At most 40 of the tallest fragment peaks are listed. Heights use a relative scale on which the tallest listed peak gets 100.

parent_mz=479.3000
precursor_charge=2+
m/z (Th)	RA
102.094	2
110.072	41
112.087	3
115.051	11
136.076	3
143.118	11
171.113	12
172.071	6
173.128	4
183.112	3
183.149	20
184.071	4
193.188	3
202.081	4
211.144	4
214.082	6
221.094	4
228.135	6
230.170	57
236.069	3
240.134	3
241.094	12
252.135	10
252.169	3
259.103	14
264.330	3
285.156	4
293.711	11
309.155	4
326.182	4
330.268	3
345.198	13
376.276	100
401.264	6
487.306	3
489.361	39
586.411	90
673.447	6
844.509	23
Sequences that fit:
* IGGGSPIK(tmt) | 99%
Theoretical neutral mass: 956.5858 Da
Cleavages seen: 7 of 7
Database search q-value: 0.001
Protein match: Ferrochelatase, mitochondrial (FECH, P22830)
Protein positions: 126-133
Species: Homo sapiens
Observed mass: 956.585 Da
Residues whose order the peaks leave open: none
Assignments:
  376.276 y_1
  586.411 y_3
  230.170 cleaved tag
  489.361 y_2
  844.509 y_7
  183.149 internal PI-28
  259.103 internal GGGS
  171.113 b_2
  143.118 a_2
  115.051 internal GG
  228.135 b_3
  673.447 y_4
  172.071 internal GGG
  202.081 internal GGS
  211.144 internal PI
  285.156 b_4
  184.071 internal GGS-18

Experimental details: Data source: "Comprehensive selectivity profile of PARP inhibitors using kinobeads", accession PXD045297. Sample: Homo sapiens. Experimental condition: material: lysate mix of HEK293, K-562, HepG2 cells and placenta; method: kinobeads pull-down, TMT labelled. The protease used was trypsin.